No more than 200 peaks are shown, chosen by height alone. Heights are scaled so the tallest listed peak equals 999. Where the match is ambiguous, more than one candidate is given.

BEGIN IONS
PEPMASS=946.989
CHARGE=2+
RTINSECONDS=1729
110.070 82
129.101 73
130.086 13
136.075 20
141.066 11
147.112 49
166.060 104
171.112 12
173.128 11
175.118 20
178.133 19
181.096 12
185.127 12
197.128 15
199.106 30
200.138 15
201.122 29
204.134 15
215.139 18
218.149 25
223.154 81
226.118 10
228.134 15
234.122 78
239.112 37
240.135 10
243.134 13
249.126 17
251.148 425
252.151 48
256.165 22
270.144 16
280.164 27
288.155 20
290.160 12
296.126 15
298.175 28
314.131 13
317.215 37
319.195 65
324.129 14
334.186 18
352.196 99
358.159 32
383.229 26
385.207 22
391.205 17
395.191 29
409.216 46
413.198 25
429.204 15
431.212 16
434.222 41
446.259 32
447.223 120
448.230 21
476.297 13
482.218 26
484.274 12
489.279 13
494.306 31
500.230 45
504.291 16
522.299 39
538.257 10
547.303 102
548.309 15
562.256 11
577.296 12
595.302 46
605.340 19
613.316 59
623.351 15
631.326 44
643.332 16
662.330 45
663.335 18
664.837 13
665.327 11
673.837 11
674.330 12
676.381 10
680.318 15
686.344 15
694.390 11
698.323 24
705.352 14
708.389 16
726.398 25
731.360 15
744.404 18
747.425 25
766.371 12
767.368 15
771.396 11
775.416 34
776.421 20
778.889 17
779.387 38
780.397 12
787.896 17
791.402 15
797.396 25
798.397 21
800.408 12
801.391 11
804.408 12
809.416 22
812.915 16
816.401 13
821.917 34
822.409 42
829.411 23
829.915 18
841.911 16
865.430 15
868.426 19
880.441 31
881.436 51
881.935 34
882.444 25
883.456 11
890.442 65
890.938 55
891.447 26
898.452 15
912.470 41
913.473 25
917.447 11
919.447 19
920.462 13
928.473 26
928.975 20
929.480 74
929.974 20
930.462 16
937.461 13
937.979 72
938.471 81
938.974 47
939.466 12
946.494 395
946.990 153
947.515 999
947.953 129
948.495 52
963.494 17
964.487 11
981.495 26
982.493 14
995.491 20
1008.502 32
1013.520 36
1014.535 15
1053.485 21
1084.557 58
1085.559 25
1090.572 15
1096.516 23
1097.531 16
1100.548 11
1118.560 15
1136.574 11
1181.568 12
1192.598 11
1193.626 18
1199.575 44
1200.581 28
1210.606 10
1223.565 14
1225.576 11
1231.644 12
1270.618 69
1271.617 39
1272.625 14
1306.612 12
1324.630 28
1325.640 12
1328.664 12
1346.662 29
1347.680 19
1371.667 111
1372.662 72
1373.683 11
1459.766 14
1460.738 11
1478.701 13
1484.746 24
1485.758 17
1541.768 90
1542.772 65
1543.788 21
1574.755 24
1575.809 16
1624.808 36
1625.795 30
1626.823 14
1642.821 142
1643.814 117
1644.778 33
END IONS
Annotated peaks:
- 147.11: y1
- 218.15: y2
- 319.20: y3
- 434.22: y4
- 547.30: y5
- 662.33: y6
- 775.42: y7
- 912.47: y8
- 1013.52: y9
- 1084.56: y10
- 1199.58: y11
- 1270.62: y12
- 1371.67: y13
- 686.34: y13 2+
- 1484.75: y14
- 1541.77: y15
- 771.40: y15 2+
- 1642.82: y16
- 821.92: y16 2+
- 890.44: y17 2+
- 251.15: b2
- 352.20: b3
- 409.22: b4
- 522.30: b5
- 623.35: b6
- 694.39: b7
- 809.42: b8
- 880.44: b9
- 981.50: b10
- 1118.56: b11
- 1231.64: b12
- 1346.66: b13
- 673.84: b13 2+
- 1574.76: b15
- 787.90: b15 2+
- 129.10: y1-H2O
- 130.09: y1-NH3
- 200.14: y2-H2O
- 201.12: y2-NH3
- 1181.57: y11-H2O
- 1624.81: y16-H2O
- 812.92: y16-H2O 2+
- 881.44: y17-H2O 2+
- 334.19: b3-H2O
- 391.21: b4-H2O
- 504.29: b5-H2O
- 605.34: b6-H2O
- 676.38: b7-H2O
- 791.40: b8-H2O
- 963.49: b10-H2O
- 1100.55: b11-H2O
- 1328.66: b13-H2O
- 664.84: b13-H2O 2+
- 778.89: b15-H2O 2+
- 829.41: b16-H2O 2+
- 223.15: a2
- 494.31: a5
- 937.98: parent-H2O 2+
- 171.11: GL internal
- 197.13: LT-H2O internal
- 215.14: LT internal
- 239.11: HT internal
- 110.07: Imm-H
- 252.15: b2 isotope
- 548.31: y5 isotope
- 663.34: y6 isotope
- 776.42: y7 isotope
- 829.92: b16-H2O 2+ isotope
- 881.94: y17-H2O 2+ isotope
- 882.44: y17-H2O 2+ 2nd isotope
- 890.94: y17 2+ isotope
- 891.45: y17 2+ 2nd isotope
- 913.47: y8 isotope
- 982.49: b10 isotope
- 1085.56: y10 isotope
- 1200.58: y11 isotope
- 1271.62: y12 isotope
- 1272.63: y12 2nd isotope
- 1372.66: y13 isotope
- 1485.76: y14 isotope
- 1542.77: y15 isotope
- 1543.79: y15 2nd isotope
- 1643.81: y16 isotope
Candidates:
* LHTGLTADATHLDIDTAK: 0.99
Modified residues: none; Share of listed intensity explained: 45%; Observed mass: 1891.963 Da; Residues whose order the peaks leave open: none

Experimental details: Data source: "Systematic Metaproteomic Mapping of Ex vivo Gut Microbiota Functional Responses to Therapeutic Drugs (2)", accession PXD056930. Sample conditions: organism: human gut metagenome; material: feces (ex vivo cultured gut microbiota). For digestion, trypsin was used. Acquired on Orbitrap Exploris 480 with HCD.